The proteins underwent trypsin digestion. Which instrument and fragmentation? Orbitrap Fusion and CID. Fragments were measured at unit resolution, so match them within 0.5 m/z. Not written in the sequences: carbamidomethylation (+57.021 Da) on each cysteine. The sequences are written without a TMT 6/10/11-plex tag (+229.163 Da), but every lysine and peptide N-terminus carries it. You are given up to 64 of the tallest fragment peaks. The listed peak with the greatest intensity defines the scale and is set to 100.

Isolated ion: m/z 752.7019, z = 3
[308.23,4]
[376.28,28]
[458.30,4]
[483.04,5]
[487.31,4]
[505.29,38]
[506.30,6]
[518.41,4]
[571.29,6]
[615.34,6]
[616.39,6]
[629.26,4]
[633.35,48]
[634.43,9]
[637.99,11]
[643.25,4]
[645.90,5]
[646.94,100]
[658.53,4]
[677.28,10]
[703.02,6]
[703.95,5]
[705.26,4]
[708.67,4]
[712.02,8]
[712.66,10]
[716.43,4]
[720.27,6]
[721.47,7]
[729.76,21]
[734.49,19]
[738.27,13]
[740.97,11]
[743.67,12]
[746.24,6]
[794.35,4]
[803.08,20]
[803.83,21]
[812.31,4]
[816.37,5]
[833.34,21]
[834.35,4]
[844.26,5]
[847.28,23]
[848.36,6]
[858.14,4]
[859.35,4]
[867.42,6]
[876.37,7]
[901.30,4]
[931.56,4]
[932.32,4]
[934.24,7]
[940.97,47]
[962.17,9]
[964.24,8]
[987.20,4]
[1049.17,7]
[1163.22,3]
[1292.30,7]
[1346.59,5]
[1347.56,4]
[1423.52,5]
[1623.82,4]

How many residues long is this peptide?
The peptide is 16 residues long.

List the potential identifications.
ECSAGLDSNEMSLQEK (confidence 0.99)

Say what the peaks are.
{"b10²⁺": 646.94, "y3": 633.35, "b15²⁺": 940.97, "y2": 505.29, "y1": 376.28, "b6": 847.28, "y5": 833.34, "b13-H2O²⁺ or b13-NH3²⁺": 803.83, "b5": 734.49, "b10-H2O²⁺": 637.99, "b11²⁺": 712.66, "b4": 677.28, "b7": 962.17, "y3+i": 634.43, "b10": 1292.30, "b14²⁺": 876.37, "b6+i": 848.36, "y4": 746.24, "y2+i": 506.30, "y3-H2O": 615.34, "b14-H2O²⁺": 867.42, "y5-NH3": 816.37, "b11": 1423.52, "y10²⁺": 705.26, "b13²⁺": 812.31, "y5+i": 834.35, "y2-H2O": 487.31, "b13": 1623.82}

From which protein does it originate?
HEAT repeat-containing protein 3 (HEATR3, Q7Z4Q2), residues 133 to 148.

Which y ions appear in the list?
y1, y2, y3, y4, y5 and y10.

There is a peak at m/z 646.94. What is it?
At m/z 646.94 the ion is b10²⁺, which denotes the first 10 residues (ECSAGLDSNE), charge 2+.

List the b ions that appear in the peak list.
b4, b5, b6, b7, b10, b11, b13, b14 and b15.